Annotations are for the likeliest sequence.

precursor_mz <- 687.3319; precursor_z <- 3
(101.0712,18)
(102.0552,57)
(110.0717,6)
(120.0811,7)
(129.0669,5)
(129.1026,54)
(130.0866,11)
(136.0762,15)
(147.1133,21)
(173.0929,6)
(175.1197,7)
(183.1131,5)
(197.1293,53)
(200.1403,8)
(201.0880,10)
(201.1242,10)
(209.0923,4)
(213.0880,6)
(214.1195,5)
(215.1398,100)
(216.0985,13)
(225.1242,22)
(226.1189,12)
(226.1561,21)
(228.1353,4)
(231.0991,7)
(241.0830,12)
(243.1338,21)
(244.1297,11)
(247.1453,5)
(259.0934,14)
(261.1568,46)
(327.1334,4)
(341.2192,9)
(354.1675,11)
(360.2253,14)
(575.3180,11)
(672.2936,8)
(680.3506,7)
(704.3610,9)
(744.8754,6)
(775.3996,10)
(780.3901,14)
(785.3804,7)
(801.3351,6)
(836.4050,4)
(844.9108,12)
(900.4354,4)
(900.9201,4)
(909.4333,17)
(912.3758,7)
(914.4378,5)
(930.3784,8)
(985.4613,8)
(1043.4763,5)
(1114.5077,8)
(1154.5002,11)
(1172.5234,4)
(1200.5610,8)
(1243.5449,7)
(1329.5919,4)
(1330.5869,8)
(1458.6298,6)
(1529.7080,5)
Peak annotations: y1 at 147.1133, y2 at 261.1568, y3 at 360.2253, y5 at 575.3180, y6 at 704.3610, y7 at 775.3996, y12^2 at 680.3506, y13^2 at 744.8754, y14^2 at 780.3901, y15^2 at 844.9108, y16^2 at 909.4333, b2 at 243.1338, b10 at 1172.5234, y1-H2O at 129.1026, y1-NH3 at 130.0866, y2-NH3 at 244.1297, y15-NH3^2 at 836.4050, y16-NH3^2 at 900.9201, b2-H2O at 225.1242, b3-H2O at 354.1675, b10-H2O at 1154.5002, a1 at 102.0552, a2 at 215.1398, internal EA-CO at 173.0929, internal QV-CO at 200.1403, internal EA at 201.0880, internal VN at 214.1195, internal SQ at 216.0985, internal QV at 228.1353, internal EE-CO at 231.0991, internal EE-H2O at 241.0830, internal EE at 259.0934, imm Q at 101.0712
What it could be: {"ELEEAEERADIAESQVNK": 0.99}
Calculated mass: 2058.9706 Da
Precursor error: +1.6 ppm
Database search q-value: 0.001
Specificity: one end was not made by the enzyme
Stretches of unproven order: E1-L2, E7-D10, S14-Q15

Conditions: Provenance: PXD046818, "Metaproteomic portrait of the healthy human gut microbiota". Recorded for this sample: organism: human gut metagenome; material: feces; clinical group: healthy. The digestion used trypsin. MS instrument: orbitrap | fragmentation: HCD.